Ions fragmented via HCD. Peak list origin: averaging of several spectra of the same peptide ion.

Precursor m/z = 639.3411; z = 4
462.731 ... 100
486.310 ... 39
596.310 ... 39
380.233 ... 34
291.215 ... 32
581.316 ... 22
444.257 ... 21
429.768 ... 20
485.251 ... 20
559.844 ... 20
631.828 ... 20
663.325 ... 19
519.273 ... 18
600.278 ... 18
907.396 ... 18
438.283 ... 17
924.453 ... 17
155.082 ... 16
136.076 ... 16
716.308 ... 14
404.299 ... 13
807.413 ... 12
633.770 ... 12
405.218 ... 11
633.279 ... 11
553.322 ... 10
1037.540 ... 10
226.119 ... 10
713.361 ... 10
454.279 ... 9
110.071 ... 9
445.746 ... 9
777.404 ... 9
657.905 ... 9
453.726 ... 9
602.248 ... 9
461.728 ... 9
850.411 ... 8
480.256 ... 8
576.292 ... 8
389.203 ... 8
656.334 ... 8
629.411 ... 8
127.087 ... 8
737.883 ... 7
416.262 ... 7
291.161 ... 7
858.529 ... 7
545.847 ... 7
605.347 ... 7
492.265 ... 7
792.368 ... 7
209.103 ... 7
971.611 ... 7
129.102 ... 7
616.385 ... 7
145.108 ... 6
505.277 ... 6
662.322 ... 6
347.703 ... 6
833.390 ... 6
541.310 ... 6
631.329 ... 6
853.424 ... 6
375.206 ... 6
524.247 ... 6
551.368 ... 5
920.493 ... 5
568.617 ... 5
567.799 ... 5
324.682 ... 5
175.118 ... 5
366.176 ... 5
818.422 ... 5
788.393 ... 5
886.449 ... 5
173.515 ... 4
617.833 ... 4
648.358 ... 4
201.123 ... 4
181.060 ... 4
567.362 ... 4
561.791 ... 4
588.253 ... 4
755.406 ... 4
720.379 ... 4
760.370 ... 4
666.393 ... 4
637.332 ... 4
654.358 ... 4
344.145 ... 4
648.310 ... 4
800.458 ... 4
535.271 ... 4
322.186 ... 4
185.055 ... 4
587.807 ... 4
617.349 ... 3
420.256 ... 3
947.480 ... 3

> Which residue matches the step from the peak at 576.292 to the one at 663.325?
The difference is 87.033, which corresponds to serine (S), residue mass 87.032.

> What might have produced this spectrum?
[iTRAQ4plex]-K[iTRAQ4plex]NIDVLFLTESVDESC[Carbamidomethyl]IQR
Confidence: confident

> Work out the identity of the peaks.
145.11 [intact tag], 175.12 [y1], 344.15 [VDE internal], 380.23 [b4++], 416.26 [y3], 429.77 [b5++], 486.31 [b6++], 535.27 [y18++++], 559.84 [b7++], 576.29 [y4], 616.39 [b8++], 657.91 [b9-H2O++], 663.33 [y5], 792.37 [y6], 858.53 [b5], 907.40 [y7], 971.61 [b6]